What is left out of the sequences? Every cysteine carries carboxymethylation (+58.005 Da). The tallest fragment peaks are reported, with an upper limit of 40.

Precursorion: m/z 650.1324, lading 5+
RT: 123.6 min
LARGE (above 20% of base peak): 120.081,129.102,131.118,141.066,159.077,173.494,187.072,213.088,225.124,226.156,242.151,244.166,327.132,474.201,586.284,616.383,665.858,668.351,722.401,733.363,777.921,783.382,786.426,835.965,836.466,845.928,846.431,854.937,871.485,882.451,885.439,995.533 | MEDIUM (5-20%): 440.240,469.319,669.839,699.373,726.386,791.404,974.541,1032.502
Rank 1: GELN(+0.98)GKEGVFPDNFAVQINELDKDFPKPK [moderate, 75%]
Ion assignments: 120.081 is Imm-F; 129.102 is y1-H2O+; 159.077 is a2+; 187.072 is b2+; 213.088 is internal-PD; 226.156 is y2-H2O+; 242.151 is internal-QI; 244.166 is y2+; 327.132 is internal-PDN; 469.319 is y4+; 474.201 is internal-FPDN; 616.383 is y5+; 665.858 is y11++; 668.351 is y17+++; 722.401 is y12++; 777.921 is y13-NH3++; 786.426 is y13++; 835.965 is y14++; 836.466 is y14++ M+1; 871.485 is y15++; 885.439 is b9+; 974.541 is y8+; 1032.502 is b10+

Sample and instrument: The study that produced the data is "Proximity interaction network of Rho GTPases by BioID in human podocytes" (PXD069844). The sample derives from Homo sapiens. Cleavage enzyme: trypsin. The data come from Orbitrap Fusion.